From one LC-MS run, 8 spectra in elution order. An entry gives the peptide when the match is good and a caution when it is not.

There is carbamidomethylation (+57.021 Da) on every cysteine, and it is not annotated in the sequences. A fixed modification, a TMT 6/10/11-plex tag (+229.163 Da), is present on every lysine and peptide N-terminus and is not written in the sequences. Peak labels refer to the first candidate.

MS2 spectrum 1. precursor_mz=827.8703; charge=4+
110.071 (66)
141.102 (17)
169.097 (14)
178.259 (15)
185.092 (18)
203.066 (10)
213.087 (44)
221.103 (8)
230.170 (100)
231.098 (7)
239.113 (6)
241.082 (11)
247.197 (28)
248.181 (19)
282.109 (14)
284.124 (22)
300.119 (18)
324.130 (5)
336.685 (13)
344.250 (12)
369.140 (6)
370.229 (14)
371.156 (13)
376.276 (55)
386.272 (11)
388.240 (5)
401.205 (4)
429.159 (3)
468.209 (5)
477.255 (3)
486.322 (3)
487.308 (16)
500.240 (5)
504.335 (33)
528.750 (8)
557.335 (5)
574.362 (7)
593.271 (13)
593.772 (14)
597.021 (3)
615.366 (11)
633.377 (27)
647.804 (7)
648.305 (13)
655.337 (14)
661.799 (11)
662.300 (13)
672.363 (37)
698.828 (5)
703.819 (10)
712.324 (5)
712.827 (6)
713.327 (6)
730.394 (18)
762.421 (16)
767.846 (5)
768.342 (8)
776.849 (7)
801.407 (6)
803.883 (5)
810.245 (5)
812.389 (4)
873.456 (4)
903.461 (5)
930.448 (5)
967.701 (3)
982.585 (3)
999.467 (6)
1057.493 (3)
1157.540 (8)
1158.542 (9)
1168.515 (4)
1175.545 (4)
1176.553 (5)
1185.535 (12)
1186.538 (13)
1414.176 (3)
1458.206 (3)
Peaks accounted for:
376.276 y_1 +K
504.335 y_2 +Q
633.377 y_3 +E
762.421 y_4 +E
386.272 b_1 +R
557.335 b_4 +GGG
672.363 b_5 +D
336.685 b_5^2
801.407 b_6 +E
401.205 b_6^2
930.448 b_7 +E
486.322 y_2-H2O
487.308 y_2-NH3
615.366 y_3-H2O
873.456 y_5-NH3
655.337 b_5-NH3
999.467 b_8-H3PO4
500.240 b_8-H3PO4^2
528.750 b_9-H3PO4^2
1185.535 b_10-H3PO4
593.271 b_10-H3PO4^2
661.799 b_11-H3PO4^2
712.324 b_12-H3PO4^2
282.109 internal DSP-H2O
284.124 internal PAD
300.119 internal DSP
324.130 internal GEH
371.156 internal PADS
468.209 internal PADSP
110.071 immonium H
230.170 tag ion
593.772 b_10-H3PO4^2 isotope
662.300 b_11-H3PO4^2 isotope
712.827 b_12-H3PO4^2 isotope
713.327 b_12-H3PO4^2 2nd isotope
1186.538 b_10-H3PO4 isotope
Proposed peptide: RGGGDEES[+79.9663]GEHTQVPADSPDSQEEQK via the M+1 peak [very high]
Observed mass: 3307.452 Da (M+1 peak)

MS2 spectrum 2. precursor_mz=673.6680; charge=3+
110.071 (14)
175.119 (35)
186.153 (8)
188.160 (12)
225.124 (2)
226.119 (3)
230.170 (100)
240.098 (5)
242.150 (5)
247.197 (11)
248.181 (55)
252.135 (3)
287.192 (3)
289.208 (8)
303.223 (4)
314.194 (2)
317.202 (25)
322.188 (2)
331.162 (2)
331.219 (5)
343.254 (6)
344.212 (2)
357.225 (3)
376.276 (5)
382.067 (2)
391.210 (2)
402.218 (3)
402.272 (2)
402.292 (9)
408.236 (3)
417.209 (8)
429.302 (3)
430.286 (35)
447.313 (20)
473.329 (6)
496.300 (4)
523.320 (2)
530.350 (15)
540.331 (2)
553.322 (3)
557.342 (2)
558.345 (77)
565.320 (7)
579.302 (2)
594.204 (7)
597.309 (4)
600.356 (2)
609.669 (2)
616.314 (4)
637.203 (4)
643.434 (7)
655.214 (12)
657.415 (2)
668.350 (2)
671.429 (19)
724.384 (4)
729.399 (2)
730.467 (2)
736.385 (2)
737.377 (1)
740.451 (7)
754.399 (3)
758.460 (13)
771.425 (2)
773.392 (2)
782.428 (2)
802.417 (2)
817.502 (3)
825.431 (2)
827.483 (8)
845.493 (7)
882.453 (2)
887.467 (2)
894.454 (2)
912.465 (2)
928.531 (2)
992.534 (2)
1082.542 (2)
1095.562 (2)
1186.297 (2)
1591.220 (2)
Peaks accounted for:
175.119 y_1 +R
331.219 y_2 +R
317.202 b_1 +S
430.286 b_2 +L
558.345 b_3 +Q
671.429 b_4 +L
758.460 b_5 +S
845.493 b_6 +S
992.534 b_7 +M[+15.9949]
314.194 y_2-NH3
600.356 y_5-H3PO4
771.425 y_7-H3PO4
540.331 b_3-H2O
740.451 b_5-H2O
827.483 b_6-H2O
928.531 b_7-CH4SO
289.208 a_1
402.292 a_2
530.350 a_3
643.434 a_4
730.467 a_5
817.502 a_6
242.150 internal LQ
357.225 internal SLR
230.170 tag ion
Proposed peptide: SLQLSSM[+15.9949]SAGNS[+79.9663]SLRR [low]; or SLQLSSM[+15.9949]SAGNSS[+79.9663]LRR [low]
These differ only in where the modification sits.
Observed mass: 2017.982 Da

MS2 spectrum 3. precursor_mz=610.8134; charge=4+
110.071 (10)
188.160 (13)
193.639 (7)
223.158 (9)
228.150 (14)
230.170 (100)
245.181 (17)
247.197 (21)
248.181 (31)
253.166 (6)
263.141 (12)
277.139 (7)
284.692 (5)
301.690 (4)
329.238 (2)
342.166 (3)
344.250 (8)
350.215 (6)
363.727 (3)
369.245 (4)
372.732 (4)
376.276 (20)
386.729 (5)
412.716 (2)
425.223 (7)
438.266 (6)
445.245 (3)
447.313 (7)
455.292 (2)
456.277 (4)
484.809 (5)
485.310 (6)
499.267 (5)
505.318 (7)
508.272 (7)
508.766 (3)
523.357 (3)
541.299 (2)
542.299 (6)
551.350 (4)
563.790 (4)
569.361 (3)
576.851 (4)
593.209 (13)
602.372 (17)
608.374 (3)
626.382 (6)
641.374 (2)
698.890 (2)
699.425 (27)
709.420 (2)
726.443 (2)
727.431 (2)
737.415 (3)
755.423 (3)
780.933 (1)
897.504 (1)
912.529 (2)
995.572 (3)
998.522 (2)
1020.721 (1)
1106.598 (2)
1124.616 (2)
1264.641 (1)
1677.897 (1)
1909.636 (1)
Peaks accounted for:
376.276 y_1 +K
505.318 y_2 +E
253.166 y_2^2
602.372 y_3 +P
301.690 y_3^2
699.425 y_4 +P
350.215 y_4^2
484.809 y_6^2 +LR
193.639 b_1^2 +R
386.729 b_5^2
508.272 b_7^2 +QD
455.292 b_2-H2O
456.277 b_2-NH3
228.150 b_2-H2O^2
569.361 b_3-NH3
284.692 b_3-H2O^2
626.382 b_4-NH3
755.423 b_5-NH3
499.267 b_7-H2O^2
563.790 b_8-H2O^2
230.170 tag ion
Proposed peptide: RSLGEQDQ[+0.9840]M[+15.9949]T[+79.9663]LRPPEK [low]; or RSLGEQDQM[+15.9949]T[+79.9663]LRPPEK via the M+1 peak [very low]; or RSLGEQ[+0.9840]DQM[+15.9949]T[+79.9663]LRPPEK [very low]
A deamidated peptide is hard to tell from a heavier isotope of the unmodified one.
Observed mass: 2439.224 Da

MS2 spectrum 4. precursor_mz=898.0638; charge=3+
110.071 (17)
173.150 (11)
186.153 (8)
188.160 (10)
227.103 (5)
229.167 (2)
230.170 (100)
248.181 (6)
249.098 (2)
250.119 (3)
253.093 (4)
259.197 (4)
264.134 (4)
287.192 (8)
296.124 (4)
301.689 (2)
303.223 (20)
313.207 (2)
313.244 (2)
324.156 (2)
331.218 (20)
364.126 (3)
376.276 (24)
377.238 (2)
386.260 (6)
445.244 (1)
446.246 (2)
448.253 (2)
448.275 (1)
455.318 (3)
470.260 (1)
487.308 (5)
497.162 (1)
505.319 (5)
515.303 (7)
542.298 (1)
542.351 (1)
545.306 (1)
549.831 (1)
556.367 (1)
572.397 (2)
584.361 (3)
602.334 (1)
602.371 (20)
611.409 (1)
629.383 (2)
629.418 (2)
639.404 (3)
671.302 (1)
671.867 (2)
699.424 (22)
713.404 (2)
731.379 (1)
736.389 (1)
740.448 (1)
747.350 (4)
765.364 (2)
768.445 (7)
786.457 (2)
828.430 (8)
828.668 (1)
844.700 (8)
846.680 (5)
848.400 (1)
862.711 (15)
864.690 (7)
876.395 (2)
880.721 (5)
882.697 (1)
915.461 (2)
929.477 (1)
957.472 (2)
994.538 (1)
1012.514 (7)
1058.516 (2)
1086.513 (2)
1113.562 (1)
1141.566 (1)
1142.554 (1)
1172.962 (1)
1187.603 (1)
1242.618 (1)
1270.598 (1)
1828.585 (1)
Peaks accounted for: none
Proposed peptide: not identified
Observed mass: 2691.170 Da

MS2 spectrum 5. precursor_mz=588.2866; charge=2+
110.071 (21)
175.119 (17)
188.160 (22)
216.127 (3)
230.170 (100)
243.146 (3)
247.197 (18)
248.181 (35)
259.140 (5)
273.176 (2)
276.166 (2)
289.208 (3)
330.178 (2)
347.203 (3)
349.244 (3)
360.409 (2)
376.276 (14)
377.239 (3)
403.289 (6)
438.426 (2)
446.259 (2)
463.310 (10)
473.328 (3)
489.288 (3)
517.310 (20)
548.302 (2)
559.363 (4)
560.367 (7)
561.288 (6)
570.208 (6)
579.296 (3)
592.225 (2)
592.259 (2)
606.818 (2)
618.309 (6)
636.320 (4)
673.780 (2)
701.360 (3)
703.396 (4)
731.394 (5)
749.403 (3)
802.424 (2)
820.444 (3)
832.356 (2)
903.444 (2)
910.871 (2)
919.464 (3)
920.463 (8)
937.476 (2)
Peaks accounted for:
175.119 y_1 +R
276.166 y_2 +T
347.203 y_3 +A
517.310 y_5 +GL
377.239 b_1 +F
259.140 y_2-NH3
330.178 y_3-NH3
701.360 y_7-H3PO4
446.259 b_2-H3PO4
561.288 b_3-H3PO4
618.309 b_4-H3PO4
731.394 b_5-H3PO4
802.424 b_6-H3PO4
349.244 a_1
230.170 tag ion
Proposed peptide: FS[+79.9663]DGLATR [very high]
Precursor mass error: +0.0 ppm
Observed mass: 1174.559 Da
Cleavage: one end was not made by the enzyme

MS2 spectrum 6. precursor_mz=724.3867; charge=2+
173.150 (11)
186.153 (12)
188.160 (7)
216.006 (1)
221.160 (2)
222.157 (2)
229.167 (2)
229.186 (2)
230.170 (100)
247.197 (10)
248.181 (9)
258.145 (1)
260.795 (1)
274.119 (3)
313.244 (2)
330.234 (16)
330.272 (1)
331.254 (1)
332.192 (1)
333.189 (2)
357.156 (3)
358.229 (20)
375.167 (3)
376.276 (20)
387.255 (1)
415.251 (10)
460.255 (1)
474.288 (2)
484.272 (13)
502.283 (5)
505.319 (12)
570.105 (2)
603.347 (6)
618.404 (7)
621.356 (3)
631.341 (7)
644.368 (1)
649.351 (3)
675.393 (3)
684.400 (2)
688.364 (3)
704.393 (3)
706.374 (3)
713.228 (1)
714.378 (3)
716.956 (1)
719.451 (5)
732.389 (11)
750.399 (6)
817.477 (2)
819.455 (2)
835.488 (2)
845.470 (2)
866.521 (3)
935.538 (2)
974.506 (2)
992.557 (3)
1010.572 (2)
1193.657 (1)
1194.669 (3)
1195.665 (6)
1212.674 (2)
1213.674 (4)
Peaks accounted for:
376.276 y_1 +K
505.319 y_2 +E
618.404 y_3 +I
719.451 y_4 +T
866.521 y_5 +F
358.229 b_1 +Q
415.251 b_2 +G
935.538 y_6-H3PO4
992.557 y_7-H3PO4
484.272 b_3-H3PO4
631.341 b_4-H3PO4
732.389 b_5-H3PO4
845.470 b_6-H3PO4
330.234 a_1
387.255 a_2
675.393 precursor-H3PO4^2
230.170 tag ion
Proposed peptide: QGS[+79.9663]FTIEK [high]; or QGSFT[+79.9663]IEK [very low]
These differ only in where the modification sits.
Precursor mass error: +4.4 ppm
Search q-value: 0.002
Observed mass: 1446.759 Da

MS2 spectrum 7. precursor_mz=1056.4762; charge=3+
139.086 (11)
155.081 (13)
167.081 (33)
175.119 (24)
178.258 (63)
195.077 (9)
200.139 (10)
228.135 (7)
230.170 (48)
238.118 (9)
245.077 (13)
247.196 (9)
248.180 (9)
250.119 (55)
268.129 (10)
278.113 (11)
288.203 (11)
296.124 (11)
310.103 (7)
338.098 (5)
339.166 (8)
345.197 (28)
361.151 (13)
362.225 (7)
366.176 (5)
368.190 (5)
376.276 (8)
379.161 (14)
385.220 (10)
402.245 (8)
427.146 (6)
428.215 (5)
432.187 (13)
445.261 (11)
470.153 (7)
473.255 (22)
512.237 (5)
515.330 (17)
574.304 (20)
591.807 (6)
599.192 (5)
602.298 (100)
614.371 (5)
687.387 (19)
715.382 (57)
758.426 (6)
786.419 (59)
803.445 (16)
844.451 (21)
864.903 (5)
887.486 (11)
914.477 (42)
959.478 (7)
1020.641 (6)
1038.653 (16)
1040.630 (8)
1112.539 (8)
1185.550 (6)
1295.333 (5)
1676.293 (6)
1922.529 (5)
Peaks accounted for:
175.119 y_1 +R
288.203 y_2 +L
402.245 y_3 +N
515.330 y_4 +L
844.451 y_7 +EAE
959.478 y_8 +D
345.197 b_1 +D
473.255 b_2 +Q
602.298 b_3 +E
715.382 b_4 +L
786.419 b_5 +A
914.477 b_6 +Q
385.220 y_3-NH3
1112.539 b_8-H3PO4
445.261 a_2
574.304 a_3
687.387 a_4
758.426 a_5
155.081 internal PG
200.139 internal LN-CO
228.135 internal LN
245.077 internal ED
428.215 internal AELN
230.170 tag ion
Proposed peptide: DQELAQES[+79.9663]PPGM[+15.9949]AGVENEDEAELNLR via the M+1 peak [very high]
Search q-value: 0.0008
Observed mass: 3166.407 Da (M+1 peak)

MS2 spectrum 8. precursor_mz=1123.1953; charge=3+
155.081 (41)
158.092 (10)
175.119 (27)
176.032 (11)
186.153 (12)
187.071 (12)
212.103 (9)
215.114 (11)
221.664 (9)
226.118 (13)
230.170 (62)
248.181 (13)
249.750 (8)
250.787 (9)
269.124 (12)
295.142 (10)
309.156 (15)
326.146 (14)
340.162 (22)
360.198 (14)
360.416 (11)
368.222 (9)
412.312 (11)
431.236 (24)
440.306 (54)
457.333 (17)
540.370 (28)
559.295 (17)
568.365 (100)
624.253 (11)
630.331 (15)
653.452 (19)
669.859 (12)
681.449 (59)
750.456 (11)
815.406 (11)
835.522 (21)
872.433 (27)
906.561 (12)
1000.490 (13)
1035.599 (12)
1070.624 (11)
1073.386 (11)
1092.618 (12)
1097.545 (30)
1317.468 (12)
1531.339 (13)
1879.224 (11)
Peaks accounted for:
175.119 y_1 +R
360.198 y_4 +GAG
431.236 y_5 +A
559.295 y_7 +GA
630.331 y_8 +A
815.406 y_11 +GGA
872.433 y_12 +G
1000.490 y_14 +GA
1097.545 y_15 +P
440.306 b_2 +PL
568.365 b_3 +Q
681.449 b_4 +L
835.522 b_6 +PG
906.561 b_7 +A
1035.599 b_8 +E
1092.618 b_9 +G
158.092 y_1-NH3
215.114 y_2-NH3
412.312 a_2
540.370 a_3
653.452 a_4
155.081 internal PG
187.071 internal EG
226.118 internal PGA
340.162 internal PGAGG
230.170 tag ion
Proposed peptide: PLQLPGAEGPAIS[+79.9663]DGEEGGGEPGAGGGAAGAAGAGR [high]
Precursor mass error: -1.2 ppm
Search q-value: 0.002
Observed mass: 3366.564 Da

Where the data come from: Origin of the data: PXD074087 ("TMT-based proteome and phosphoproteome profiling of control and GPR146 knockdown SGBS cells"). The sample material stems from Homo sapiens. The study asks how the orphan receptor GPR146 shapes protein abundance and phosphorylation signalling in human SGBS preadipocytes. Control and GPR146 knockdown cells (three replicates each) were multiplexed with TMT6plex and analysed as total proteome input and as TiO2-enriched phosphopeptides, each fractionated by high-pH reversed phase. Sample conditions: strain: SGBS; material: preadipocyte cells; extract: TiO2-enriched phosphopeptides; multiplexed conditions: control and GPR146 knockdown, 3 replicates each. Digestion of the proteins employed trypsin. Mass spectrometer Orbitrap Fusion Lumos, fragmentation HCD.